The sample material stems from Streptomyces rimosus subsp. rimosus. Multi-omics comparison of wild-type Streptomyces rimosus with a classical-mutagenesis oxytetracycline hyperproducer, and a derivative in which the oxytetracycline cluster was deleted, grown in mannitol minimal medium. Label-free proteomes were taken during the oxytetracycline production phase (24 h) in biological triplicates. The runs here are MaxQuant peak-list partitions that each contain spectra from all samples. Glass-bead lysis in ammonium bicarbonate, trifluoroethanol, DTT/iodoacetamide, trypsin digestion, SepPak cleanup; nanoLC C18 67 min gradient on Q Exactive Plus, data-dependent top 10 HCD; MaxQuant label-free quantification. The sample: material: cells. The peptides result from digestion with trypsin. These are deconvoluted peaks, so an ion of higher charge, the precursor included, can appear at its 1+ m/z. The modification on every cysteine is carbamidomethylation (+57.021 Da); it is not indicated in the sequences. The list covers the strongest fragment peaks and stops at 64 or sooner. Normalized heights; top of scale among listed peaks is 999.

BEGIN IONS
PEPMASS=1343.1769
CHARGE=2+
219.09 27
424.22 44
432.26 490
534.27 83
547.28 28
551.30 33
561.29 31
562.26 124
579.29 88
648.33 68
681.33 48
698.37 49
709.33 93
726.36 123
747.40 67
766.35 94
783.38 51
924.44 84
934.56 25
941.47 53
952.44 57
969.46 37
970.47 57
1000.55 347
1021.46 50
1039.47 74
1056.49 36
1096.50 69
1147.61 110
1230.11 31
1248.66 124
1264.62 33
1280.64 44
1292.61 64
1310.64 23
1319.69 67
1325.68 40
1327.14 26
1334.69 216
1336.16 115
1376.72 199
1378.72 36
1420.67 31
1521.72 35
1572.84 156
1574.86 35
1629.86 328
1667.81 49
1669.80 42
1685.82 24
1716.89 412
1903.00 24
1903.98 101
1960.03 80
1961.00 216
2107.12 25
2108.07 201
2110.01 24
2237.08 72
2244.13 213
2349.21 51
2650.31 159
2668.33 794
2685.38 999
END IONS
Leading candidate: QVVDHFGWSGPVGATFPGVVTDGVTR
Assignment confidence: high
Mods: none | Cleavages seen: 16 of 25 | From protein: Polyphosphate glucokinase (ppgK, A0ABY3YZ11) | Species: Streptomyces rimosus | Neutral mass: 2684.339 Da | Order not shown by the fragments: Q1-D4, P11-V12, P17-V19, G23-R26
Fragment matches: 424.22 [b4-H2O]; 432.26 [y4]; 547.28 [y5]; 551.30 [a5]; 562.26 [b5-NH3]; 579.29 [b5]; 648.33 [y6]; 698.37 [a6]; 709.33 [b6-NH3]; 726.36 [b6]; 747.40 [y7]; 766.35 [b7-NH3]; 783.38 [b7]; 941.47 [a8]; 952.44 [b8-NH3]; 969.46 [b8]; 1000.55 [y10]; 1039.47 [b9-NH3]; 1056.49 [b9]; 1096.50 [b10-NH3]; 1147.61 [y11]; 1248.66 [y12]; 1292.61 [b12-NH3]; 1319.69 [y13]; 1376.72 [y14]; 1420.67 [b14-NH3]; 1521.72 [b15-NH3]; 1572.84 [y16]; 1629.86 [y17]; 1667.81 [b16-H2O]; 1685.82 [b16]; 1716.89 [y18]; 2237.08 [b22-NH3]; 2244.13 [y22]